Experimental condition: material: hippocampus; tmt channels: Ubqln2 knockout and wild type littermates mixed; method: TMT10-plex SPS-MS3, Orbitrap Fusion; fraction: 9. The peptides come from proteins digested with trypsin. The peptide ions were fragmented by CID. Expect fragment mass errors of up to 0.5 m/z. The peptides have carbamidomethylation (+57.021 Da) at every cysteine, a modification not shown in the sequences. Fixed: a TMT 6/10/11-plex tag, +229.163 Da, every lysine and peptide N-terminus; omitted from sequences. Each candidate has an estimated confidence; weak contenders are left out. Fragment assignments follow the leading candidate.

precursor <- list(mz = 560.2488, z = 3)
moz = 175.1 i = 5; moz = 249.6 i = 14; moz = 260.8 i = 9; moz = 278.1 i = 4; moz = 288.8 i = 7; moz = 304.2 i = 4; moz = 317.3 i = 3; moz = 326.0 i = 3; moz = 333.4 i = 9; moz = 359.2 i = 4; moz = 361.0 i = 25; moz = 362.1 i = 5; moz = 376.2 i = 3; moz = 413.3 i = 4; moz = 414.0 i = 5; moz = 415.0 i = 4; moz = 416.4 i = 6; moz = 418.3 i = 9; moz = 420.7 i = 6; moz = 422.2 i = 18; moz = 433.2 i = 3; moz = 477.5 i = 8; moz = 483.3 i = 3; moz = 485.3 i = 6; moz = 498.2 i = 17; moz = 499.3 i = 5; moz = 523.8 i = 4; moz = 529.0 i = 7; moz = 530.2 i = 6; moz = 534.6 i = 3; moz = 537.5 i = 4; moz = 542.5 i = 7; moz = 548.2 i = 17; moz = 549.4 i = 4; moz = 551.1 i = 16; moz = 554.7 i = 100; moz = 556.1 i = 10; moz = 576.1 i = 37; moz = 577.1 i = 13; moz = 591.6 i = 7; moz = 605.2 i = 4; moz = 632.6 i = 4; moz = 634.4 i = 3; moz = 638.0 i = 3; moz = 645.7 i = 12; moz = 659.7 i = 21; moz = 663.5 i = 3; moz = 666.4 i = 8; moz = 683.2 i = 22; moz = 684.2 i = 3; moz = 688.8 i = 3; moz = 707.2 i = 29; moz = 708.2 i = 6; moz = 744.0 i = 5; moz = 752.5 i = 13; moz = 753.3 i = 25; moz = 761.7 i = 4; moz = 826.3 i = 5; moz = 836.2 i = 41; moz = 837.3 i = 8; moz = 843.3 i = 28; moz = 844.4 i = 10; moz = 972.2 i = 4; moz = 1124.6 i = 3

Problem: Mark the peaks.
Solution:
y1: 175.1
y4^2: 249.6
y5^2: 278.1
y3: 361.0
y3 isotope: 362.1
y7^2: 422.2
y8-H2O^2: 477.5
y4: 498.2
y4 isotope: 499.3
a3: 548.2
b3: 576.1
b3 isotope: 577.1
b9^2: 659.7
y6: 683.2
y6 isotope: 684.2
b4: 707.2
b4 isotope: 708.2
b11^2: 753.3
b5: 836.2
b5 isotope: 837.3
y7: 843.3
y7 isotope: 844.4

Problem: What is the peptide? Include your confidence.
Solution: SVCMECQGHGER - firm

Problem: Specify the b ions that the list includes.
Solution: b3, b4, b5, b9 and b11.

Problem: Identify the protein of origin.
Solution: DnaJ homolog subfamily A member 1 (DNAJA1, P31689, Homo sapiens), residues 175 to 186 (other genes whose proteins hold it: 1).